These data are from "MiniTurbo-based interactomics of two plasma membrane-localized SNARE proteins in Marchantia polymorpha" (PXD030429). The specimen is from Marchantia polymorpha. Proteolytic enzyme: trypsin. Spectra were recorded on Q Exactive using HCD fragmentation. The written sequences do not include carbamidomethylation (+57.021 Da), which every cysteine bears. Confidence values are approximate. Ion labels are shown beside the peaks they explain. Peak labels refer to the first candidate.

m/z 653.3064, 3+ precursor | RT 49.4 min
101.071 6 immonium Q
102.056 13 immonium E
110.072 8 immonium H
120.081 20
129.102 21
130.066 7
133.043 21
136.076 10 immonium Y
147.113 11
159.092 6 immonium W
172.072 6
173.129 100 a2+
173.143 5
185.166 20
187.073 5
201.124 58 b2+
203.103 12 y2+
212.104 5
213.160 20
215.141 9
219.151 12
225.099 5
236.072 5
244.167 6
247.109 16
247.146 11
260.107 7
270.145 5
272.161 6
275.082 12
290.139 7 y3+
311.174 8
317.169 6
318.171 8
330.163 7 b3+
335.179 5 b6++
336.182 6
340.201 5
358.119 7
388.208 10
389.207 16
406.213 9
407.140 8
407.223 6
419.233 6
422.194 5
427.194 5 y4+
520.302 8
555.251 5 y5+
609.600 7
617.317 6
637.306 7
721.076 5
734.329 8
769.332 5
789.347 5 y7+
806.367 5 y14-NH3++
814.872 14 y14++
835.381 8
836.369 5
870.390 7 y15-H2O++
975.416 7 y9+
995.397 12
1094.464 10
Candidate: SLEPNKWQGEAYQHSPS
Probability: 99%
Modified residues: none | Formula: C86H124N24O29 | Precursor mass error: +0.4 ppm | Share of listed intensity explained: 41% | Backbone bonds with an ion: 9 of 16 | Neutral mass: 1956.897 Da | Termini: one end was not made by the enzyme